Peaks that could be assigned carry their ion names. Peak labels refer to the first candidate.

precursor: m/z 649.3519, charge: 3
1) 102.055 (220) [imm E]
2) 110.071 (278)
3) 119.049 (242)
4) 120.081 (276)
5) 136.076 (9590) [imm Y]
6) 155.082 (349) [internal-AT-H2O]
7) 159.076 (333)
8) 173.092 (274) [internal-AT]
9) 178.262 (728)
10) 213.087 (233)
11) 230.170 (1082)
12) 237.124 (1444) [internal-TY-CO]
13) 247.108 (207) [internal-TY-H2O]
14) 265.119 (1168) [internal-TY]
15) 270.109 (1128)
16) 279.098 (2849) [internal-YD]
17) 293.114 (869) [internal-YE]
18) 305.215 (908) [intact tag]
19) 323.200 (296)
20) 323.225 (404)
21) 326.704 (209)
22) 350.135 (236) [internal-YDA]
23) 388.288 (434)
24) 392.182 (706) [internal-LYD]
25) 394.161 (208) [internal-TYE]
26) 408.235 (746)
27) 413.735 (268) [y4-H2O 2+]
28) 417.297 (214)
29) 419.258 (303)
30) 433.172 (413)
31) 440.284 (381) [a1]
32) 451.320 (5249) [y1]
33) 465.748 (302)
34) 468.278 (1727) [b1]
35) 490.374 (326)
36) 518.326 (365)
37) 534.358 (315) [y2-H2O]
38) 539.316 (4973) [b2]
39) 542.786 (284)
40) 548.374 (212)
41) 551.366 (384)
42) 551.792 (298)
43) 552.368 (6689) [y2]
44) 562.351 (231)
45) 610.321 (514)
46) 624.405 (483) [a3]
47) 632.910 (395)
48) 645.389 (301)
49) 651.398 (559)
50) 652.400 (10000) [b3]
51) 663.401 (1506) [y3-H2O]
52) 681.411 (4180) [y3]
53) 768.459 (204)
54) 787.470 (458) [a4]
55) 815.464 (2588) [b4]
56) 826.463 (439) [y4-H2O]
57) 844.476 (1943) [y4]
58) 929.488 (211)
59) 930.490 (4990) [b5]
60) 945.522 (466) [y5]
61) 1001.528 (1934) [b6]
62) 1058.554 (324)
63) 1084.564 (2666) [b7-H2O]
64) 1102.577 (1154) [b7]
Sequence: [+304.2071]-YALYDATYETK[+304.2071]
How sure: secure
Other possibilities: -
Formula: C78[13C]14H138N14[15N]4O27
Calculated mass: 1945.0330 Da
Cleavages seen: 10 of 10

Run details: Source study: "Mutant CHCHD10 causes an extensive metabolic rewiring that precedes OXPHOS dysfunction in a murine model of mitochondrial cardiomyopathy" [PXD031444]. This one is from Mus musculus. The sample: material: heart. Proteins were subjected to digestion with trypsin. The fragmentation method was HCD, and the measurements were made on Orbitrap Fusion Lumos.